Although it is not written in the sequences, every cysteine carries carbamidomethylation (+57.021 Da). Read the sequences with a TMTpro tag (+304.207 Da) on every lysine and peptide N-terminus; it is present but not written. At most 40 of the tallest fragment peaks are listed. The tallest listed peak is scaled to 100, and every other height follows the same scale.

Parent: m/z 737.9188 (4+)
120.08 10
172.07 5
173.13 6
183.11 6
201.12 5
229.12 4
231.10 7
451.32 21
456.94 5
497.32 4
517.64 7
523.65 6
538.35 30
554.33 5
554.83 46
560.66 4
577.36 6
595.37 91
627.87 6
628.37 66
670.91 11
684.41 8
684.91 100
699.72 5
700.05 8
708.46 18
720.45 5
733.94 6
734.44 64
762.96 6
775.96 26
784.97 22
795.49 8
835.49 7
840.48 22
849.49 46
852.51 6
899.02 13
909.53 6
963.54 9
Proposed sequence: QKGADFLVTEVENGGSLGSK, probability 0.99
Chemical formula: C111[13C]21H217N27[15N]6O41
Calculated mass: 2947.6436 Da
Error: +0.8 ppm
Bonds covered: 16 of 19
Protein's organism: Homo sapiens
Order taken from the database: Q1-A4
Assignments:
120.08 10 imm. F
172.07 5 internal NG
173.13 6 internal VT-CO
183.11 6 internal VT-H2O
201.12 5 internal VT
229.12 4 internal EV
231.10 7 internal TE
451.32 21 y1
456.94 5 unknown
497.32 4 b4(2+)
517.64 7 unknown
523.65 6 unknown
538.35 30 y2
554.33 5 unknown
554.83 46 b5(2+)
560.66 4 unknown
577.36 6 y3-H2O
595.37 91 y3
627.87 6 unknown
628.37 66 b6(2+)
670.91 11 unknown
684.41 8 unknown
684.91 100 b7(2+)
699.72 5 unknown
700.05 8 unknown
708.46 18 y4
720.45 5 unknown
733.94 6 unknown
734.44 64 b8(2+)
762.96 6 unknown
775.96 26 b9-H2O(2+)
784.97 22 b9(2+)
795.49 8 y5
835.49 7 y6-NH3
840.48 22 b10-H2O(2+)
849.49 46 b10(2+)
852.51 6 y6
899.02 13 b11(2+)
909.53 6 y7
963.54 9 b12(2+)

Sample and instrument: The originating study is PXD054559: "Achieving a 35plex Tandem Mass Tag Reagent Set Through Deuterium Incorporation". Species sampled: Homo sapiens. Sample details: material: cells. Protease: trypsin. For these spectra the fragmentation method was HCD.